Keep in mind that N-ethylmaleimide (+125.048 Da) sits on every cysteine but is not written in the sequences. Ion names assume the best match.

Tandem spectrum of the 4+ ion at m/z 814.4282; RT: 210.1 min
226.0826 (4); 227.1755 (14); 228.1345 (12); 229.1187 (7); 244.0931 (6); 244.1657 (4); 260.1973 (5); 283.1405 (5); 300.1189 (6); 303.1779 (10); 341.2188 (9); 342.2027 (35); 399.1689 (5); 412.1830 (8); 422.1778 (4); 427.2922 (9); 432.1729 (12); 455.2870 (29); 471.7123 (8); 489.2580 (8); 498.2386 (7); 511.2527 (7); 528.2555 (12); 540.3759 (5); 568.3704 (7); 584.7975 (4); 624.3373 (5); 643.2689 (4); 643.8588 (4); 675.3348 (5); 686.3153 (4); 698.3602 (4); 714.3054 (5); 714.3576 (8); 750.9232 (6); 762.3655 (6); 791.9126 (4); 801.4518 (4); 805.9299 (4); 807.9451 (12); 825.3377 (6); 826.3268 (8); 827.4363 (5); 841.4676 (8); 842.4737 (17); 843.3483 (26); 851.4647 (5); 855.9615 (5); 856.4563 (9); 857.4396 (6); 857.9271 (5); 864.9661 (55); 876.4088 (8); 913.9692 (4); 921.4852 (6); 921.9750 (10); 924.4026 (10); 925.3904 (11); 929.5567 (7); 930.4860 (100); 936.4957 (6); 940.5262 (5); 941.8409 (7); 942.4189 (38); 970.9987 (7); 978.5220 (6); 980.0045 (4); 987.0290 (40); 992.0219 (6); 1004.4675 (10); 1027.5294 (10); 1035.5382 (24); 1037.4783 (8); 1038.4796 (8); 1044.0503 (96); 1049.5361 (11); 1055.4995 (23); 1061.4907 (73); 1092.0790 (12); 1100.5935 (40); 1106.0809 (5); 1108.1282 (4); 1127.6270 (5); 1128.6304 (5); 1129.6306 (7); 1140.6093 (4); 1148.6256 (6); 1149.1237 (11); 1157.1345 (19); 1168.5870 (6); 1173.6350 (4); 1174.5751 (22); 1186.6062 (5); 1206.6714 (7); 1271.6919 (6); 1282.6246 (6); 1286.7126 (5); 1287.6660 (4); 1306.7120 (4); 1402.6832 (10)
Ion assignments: 226.0826: int(EN-H2O), 227.1755: int(LL), 228.1345: int(LN), 229.1187: int(EV), 244.0931: int(EN), 260.1973: y2+, 283.1405: int(PNA), 300.1189: b3-H2O+, 341.2188: int(LLN), 342.2027: int(EVL), 412.1830: int(PNAE), 432.1729: b4+, 455.2870: int(EVLL), 511.2527: int(PNAEV), 624.3373: int(PNAEVL), 643.2689: b6+, 643.8588: y10++, 686.3153: a7+, 714.3054: b7+, 750.9232: y12++, 807.9451: y13++, 825.3377: b8-H2O+, 826.3268: b8-NH3+, 843.3483: b8+, 855.9615: y14-H2O++, 856.4563: y14-NH3++, 864.9661: y14++, 921.4852: y15-H2O++, 921.9750: y15-NH3++, 924.4026: b9-H2O+, 925.3904: b9-NH3+, 929.5567: y7+, 930.4860: y15++, 941.8409: y24+++, 942.4189: b9+, 978.5220: y16-NH3++, 987.0290: y16++, 1035.5382: y17-NH3++, 1038.4796: b10-NH3+, 1044.0503: y17++, 1055.4995: b10+, 1092.0790: y18-NH3++, 1100.5935: y18++, 1148.6256: y19-NH3++, 1149.1237: y19-NH3++ isotope, 1157.1345: y19++, 1168.5870: b11+, 1206.6714: y20++, 1282.6246: b12+, 1286.7126: y10+, 1306.7120: y22++
Leading candidate: TSENPNAEVLLNLMNNTLIEDREQQKLK (high, 90%)
Calculated monoisotopic mass: 3253.6613 Da
Mass error: +6.9 ppm
Share of listed intensity explained: 67%
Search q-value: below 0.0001
From protein: Enhancer of mRNA-decapping protein 4 homolog (Ge-1, Q9VKK1)
Location: 706-733
Species: Drosophila melanogaster
Observed mass: 3253.684 Da
Order not fixed by the main ion series: T1-N4, P5-N6, T17-L18, I19-D21, R22-K26, L27-K28

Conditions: The origin of the sample is Drosophila melanogaster. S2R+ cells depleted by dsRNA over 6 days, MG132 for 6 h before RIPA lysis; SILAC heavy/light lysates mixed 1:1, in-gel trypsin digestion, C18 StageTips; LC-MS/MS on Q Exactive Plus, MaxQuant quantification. Experimental condition: strain: S2R+; material: cells; genotype: control knockdown (lacZ dsRNA). Digestion was done with trypsin. MS instrument: Q Exactive Plus | fragmentation: HCD.